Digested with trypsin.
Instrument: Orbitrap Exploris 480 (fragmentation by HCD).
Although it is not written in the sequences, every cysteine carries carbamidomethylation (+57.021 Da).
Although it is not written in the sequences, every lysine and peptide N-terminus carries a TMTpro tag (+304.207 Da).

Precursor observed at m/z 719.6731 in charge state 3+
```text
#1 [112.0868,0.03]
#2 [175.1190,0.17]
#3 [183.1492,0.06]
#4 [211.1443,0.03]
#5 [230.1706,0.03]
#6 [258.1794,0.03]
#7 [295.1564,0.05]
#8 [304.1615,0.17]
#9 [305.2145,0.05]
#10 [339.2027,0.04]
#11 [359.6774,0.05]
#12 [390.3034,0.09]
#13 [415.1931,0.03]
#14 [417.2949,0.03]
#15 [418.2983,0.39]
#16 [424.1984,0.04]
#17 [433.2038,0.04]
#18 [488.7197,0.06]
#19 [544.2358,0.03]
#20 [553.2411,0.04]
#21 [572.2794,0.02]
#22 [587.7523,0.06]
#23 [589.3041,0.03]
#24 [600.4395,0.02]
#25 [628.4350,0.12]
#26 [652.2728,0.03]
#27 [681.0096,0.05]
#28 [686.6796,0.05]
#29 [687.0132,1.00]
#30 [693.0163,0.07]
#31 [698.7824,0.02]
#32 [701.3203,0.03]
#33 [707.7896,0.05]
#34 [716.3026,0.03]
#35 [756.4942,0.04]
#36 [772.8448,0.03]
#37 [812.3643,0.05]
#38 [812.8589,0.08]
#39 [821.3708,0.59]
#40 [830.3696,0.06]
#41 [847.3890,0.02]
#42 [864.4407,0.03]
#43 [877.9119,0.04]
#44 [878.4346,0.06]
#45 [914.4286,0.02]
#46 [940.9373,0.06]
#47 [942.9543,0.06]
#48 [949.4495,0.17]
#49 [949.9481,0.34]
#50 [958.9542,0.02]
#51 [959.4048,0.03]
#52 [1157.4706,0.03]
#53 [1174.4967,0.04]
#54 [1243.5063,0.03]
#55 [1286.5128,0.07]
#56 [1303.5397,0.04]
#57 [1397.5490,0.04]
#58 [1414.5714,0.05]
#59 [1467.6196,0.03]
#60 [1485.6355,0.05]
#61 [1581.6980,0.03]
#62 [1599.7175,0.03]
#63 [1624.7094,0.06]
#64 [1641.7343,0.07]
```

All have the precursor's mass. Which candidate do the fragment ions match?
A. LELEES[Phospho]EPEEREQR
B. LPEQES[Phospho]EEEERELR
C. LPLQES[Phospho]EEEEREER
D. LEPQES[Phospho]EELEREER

Option C.

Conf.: 0.99
Labelled peaks: 112.0868 = imm. R-NH3 | 175.1190 = y1 | 183.1492 = internal PL-CO | 211.1443 = internal PL | 295.1564 = y4 2+ | 304.1615 = y2 | 305.2145 = tag ion | 339.2027 = internal PLQ | 359.6774 = y5 2+ | 390.3034 = a1 | 415.1931 = y3-H2O | 418.2983 = b1 | 424.1984 = y6 2+ | 433.2038 = y3 | 488.7197 = y7 2+ | 544.2358 = y8-H2O 2+ | 553.2411 = y8 2+ | 572.2794 = y4-NH3 | 587.7523 = y9-H3PO4 2+ | 589.3041 = y4 | 600.4395 = a3 | 628.4350 = b3 | 652.2728 = y10-H3PO4 2+ | 687.0132 = precursor-H3PO4 3+ | 701.3203 = y5-NH3 | 716.3026 = y11-H3PO4 2+ | 756.4942 = b4 | 772.8448 = y12-H3PO4 2+ | 821.3708 = y13-H3PO4 2+ | 830.3696 = y6-NH3 | 847.3890 = y6 | 878.4346 = b12-H3PO4 2+ | 942.9543 = b13-H3PO4 2+ | 959.4048 = y7-NH3 | 1174.4967 = y9-H3PO4 | 1303.5397 = y10-H3PO4 | 1641.7343 = y13-H3PO4